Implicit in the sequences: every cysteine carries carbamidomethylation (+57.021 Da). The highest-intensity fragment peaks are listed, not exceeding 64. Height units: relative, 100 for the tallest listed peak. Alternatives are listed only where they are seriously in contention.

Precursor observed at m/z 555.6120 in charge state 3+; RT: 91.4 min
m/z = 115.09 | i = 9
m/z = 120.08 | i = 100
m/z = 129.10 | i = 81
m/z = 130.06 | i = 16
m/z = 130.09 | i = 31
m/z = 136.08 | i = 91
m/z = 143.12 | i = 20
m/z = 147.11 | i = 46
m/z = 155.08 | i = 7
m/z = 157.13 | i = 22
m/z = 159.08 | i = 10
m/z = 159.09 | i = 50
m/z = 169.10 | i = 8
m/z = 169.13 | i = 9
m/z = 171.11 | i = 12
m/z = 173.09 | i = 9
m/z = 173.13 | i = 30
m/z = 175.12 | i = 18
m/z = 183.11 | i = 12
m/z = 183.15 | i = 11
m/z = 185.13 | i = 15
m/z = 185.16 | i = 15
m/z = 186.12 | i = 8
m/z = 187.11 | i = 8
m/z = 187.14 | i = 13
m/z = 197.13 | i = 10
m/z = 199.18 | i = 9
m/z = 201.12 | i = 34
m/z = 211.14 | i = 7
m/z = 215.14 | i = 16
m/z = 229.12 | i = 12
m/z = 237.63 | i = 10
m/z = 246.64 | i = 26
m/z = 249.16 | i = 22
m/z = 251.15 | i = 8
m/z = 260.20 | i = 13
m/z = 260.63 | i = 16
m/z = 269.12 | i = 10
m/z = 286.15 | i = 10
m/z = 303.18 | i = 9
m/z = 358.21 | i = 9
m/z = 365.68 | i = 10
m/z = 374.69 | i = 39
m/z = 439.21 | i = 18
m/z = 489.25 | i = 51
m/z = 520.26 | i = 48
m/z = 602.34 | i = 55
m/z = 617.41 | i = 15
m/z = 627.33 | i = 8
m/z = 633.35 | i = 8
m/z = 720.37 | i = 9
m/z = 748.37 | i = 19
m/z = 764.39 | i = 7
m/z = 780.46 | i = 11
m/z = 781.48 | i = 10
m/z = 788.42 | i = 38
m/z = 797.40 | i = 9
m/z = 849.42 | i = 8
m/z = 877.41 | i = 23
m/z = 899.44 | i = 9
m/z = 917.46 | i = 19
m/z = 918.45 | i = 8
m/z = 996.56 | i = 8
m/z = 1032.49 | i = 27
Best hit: ERPHLDEWIARGW
Conf.: near certain, 99%
Modified residues: none
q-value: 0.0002
Measured neutral mass: 1663.814 Da
Order not shown by the fragments: E1-R2, P3-H4, A10-W13
Matched peaks: 159.09 imm. W | 260.63 b4++ | 269.12 b2-NH3 | 286.15 b2 | 365.68 b6-H2O++ | 374.69 b6++ | 439.21 b7++ | 489.25 y4 | 520.26 b4 | 602.34 y5 | 633.35 b5 | 720.37 a6 | 748.37 b6 | 788.42 y6 | 849.42 a7 | 877.41 b7 | 899.44 y7-H2O | 917.46 y7 | 1032.49 y8

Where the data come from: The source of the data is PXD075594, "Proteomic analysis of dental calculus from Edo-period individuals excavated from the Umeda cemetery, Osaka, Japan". Sample conditions: organism: Homo sapiens; material: dental calculus (archaeological). Proteolytic enzyme: trypsin. The spectra come from Q Exactive Plus, and fragmentation was by HCD.